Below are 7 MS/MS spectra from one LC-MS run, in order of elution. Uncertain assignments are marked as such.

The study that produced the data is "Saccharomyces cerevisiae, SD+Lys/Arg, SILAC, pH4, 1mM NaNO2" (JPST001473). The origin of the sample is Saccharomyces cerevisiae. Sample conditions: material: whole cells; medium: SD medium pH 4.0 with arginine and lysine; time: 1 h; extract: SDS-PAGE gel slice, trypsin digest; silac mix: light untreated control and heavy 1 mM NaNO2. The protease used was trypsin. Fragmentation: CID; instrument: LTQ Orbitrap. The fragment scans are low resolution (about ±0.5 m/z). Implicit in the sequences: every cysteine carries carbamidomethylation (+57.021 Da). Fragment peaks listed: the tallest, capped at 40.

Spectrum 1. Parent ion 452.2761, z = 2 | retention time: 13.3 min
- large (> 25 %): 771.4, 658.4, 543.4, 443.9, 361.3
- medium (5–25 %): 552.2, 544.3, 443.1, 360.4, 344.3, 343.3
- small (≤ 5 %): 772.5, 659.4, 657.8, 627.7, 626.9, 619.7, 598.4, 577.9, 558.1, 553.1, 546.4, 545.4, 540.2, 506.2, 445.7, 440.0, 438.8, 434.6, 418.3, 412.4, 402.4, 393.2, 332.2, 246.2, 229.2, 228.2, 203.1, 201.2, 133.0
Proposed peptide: MILSGRVK (0.80)
Labelled peaks: 246.2 [y2] | 546.4 [y5] | 658.4 [b6] | 443.1 [precursor-H2O++]

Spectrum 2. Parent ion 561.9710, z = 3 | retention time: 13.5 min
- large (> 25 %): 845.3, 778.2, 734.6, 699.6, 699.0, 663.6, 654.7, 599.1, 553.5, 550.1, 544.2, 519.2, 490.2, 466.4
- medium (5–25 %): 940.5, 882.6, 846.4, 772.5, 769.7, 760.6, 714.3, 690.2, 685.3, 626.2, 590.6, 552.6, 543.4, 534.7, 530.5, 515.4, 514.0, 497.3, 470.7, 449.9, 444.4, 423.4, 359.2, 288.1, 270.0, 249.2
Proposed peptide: [Acetyl]-SSAAEKKPASK[Acetyl]APAEK (0.95)
Taxon: Saccharomyces cerevisiae
Labelled peaks: 444.4 [y4] | 515.4 [y5] | 685.3 [y6] | 772.5 [y7] | 940.5 [y9] | 470.7 [y9++] | 534.7 [y10++] | 599.1 [y11++] | 663.6 [y12++] | 699.0 [y13++] | 466.4 [y13+++] | 734.6 [y14++] | 490.2 [y14+++] | 778.2 [y15++] | 519.2 [y15+++] | 288.1 [b3] | 359.2 [b4] | 769.7 [b15++] | 497.3 [y5-H2O] | 270.0 [b3-H2O] | 760.6 [b15-H2O++]

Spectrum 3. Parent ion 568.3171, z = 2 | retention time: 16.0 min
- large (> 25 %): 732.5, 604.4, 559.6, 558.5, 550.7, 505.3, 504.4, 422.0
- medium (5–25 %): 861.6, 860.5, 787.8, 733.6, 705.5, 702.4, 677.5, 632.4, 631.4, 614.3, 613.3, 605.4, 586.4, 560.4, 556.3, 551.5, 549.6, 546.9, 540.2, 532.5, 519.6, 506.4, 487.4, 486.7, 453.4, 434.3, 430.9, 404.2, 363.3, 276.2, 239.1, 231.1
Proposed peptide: GAFQKVAATSR (0.99)
Labelled peaks: 363.3 [y3] | 434.3 [y4] | 505.3 [y5] | 604.4 [y6] | 732.5 [y7] | 860.5 [y8] | 430.9 [y8++] | 504.4 [y9++] | 276.2 [b3] | 404.2 [b4] | 631.4 [b6] | 702.4 [b7] | 586.4 [y6-H2O] | 613.3 [b6-H2O] | 559.6 [precursor-H2O++] | 506.4 [y5 13C] | 605.4 [y6 13C] | 632.4 [b6 13C] | 733.6 [y7 13C] | 861.6 [y8 13C]

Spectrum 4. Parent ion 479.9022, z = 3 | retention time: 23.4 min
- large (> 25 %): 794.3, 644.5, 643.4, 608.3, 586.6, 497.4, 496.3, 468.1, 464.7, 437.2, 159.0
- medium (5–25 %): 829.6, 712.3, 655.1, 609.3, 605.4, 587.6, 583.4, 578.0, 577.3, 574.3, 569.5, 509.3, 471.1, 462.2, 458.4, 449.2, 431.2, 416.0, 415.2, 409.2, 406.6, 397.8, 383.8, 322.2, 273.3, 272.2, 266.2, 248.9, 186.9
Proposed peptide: unidentified

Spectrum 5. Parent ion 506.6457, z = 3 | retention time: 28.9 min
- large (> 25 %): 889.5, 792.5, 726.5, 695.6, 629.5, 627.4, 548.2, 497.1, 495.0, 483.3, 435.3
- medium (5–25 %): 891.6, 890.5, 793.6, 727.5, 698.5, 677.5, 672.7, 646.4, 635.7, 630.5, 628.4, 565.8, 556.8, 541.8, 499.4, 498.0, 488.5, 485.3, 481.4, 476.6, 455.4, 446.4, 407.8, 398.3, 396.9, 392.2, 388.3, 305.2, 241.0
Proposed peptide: RLQTQVYKLGLAK (0.99)
Labelled peaks: 388.3 [y4] | 629.5 [y6] | 792.5 [y7] | 891.6 [y8] | 446.4 [y8++] | 398.3 [b3] | 499.4 [b4] | 627.4 [b5] | 726.5 [b6] | 889.5 [b7] | 565.8 [b9++] | 483.3 [y5-H2O] | 481.4 [b4-H2O] | 677.5 [b12-H2O++] | 396.9 [y7++ or b10+++] | 628.4 [b5 13C] | 630.5 [y6 13C] | 727.5 [b6 13C] | 793.6 [y7 13C] | 890.5 [b7 13C]

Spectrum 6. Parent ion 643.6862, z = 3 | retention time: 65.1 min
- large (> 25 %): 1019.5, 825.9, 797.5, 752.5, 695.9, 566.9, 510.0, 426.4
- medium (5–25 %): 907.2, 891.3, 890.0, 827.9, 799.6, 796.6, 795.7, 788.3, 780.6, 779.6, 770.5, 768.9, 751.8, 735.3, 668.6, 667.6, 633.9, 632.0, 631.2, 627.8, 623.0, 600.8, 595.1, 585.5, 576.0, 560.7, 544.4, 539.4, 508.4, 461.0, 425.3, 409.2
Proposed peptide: none found

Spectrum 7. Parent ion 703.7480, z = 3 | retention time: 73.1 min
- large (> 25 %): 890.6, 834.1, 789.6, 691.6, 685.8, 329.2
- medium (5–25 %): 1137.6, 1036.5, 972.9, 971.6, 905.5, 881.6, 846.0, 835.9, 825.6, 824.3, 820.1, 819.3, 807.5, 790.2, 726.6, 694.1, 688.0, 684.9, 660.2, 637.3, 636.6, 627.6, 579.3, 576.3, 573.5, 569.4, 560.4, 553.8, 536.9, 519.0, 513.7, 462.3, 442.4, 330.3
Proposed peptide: not identified